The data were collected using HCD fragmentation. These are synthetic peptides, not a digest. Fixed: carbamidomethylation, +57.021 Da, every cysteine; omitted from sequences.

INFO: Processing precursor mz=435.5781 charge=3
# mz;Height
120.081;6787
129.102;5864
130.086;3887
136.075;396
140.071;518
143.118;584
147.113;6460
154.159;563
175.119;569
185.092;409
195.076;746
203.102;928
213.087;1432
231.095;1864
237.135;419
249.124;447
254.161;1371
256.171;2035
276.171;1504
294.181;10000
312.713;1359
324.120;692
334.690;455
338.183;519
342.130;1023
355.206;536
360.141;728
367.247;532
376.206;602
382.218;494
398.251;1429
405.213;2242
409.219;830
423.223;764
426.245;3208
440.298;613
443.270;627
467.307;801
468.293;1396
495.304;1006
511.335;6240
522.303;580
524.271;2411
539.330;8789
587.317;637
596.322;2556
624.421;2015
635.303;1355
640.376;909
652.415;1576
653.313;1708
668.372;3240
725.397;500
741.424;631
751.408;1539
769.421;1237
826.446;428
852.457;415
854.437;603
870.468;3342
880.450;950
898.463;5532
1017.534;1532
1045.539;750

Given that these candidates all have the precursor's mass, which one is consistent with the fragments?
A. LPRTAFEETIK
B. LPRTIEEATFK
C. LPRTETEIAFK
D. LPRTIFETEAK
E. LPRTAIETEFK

Pick E, LPRTAIETEFK. How many b and y ions does each candidate match? 6 for A, 5 for B, 5 for C, 4 for D and 10 for E.

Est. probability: 99%
Assignments:
imm F	120.081
y1-18	129.102
y1-17	130.086
y1	147.113
b3-18^2	175.119
int(ET-28)	203.102
int(ET-18)	213.087
int(ET)	231.095
int(PR)	254.161
y2-18	276.171
y2	294.181
int(ETE-18)	342.130
int(PRT)	355.206
int(ETE)	360.141
b3	367.247
y3-18	405.213
y3	423.223
int(PRTA)	426.245
a4	440.298
b4	468.293
a5	511.335
b5-17	522.303
y4	524.271
b5	539.330
y10-18^2	587.317
y10^2	596.322
a6	624.421
y5-18	635.303
b6	652.415
y5	653.313
int(PRTAIE)	668.372